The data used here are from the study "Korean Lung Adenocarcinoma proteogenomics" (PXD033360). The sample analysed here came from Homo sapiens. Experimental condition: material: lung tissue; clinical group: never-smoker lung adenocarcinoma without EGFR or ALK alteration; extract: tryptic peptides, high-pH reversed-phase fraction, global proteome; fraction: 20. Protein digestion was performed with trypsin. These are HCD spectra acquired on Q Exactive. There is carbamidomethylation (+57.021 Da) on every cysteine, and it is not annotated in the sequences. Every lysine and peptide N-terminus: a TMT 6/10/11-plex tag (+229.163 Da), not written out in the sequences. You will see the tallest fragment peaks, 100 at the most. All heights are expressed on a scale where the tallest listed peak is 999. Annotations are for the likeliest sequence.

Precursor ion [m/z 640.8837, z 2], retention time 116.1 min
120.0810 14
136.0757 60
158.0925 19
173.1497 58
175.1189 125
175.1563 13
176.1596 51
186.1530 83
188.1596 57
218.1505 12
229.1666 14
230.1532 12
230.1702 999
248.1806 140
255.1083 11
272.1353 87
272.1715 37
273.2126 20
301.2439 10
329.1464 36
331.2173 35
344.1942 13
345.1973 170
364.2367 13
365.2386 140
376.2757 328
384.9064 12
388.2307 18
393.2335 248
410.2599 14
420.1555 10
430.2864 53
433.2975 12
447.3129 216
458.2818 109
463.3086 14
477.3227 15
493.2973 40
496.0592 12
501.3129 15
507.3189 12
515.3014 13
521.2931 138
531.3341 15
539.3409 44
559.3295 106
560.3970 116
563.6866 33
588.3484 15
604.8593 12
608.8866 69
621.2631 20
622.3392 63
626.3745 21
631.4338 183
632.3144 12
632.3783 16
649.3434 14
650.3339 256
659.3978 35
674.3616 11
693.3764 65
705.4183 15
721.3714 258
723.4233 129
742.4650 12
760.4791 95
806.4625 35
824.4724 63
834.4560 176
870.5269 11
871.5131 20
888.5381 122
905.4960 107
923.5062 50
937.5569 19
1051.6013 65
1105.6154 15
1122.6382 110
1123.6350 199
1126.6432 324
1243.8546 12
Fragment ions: 136.0757 Imm-Y; 230.1702 cleaved tag; 329.1464 internal QEA; 365.2386 a1; 376.2757 y1; 393.2335 b1; 430.2864 y2-NH3; 447.3129 y2; 493.2973 a2; 521.2931 b2; 560.3970 y3; 622.3392 a3; 631.4338 y4; 650.3339 b3; 693.3764 a4; 721.3714 b4; 742.4650 y5-H2O; 760.4791 y5; 806.4625 a5; 834.4560 b5; 870.5269 y6-H2O; 871.5131 y6-NH3; 888.5381 y6; 905.4960 b6
Interpretation: YQEALAK
Match confidence: 99%
Competing matches: nothing close
Molecular formula: C53[13C]8H99N11[15N]2O16; Theoretical neutral mass: 1279.7542 Da; Matched intensity: 59%; Cleavages seen: 6 of 6; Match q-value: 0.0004; Protein match: Superoxide dismutase [Mn], mitochondrial (SOD2, P04179); Position in protein: 69-75; Neutral mass: 1279.753 Da; Stretches of unproven order: none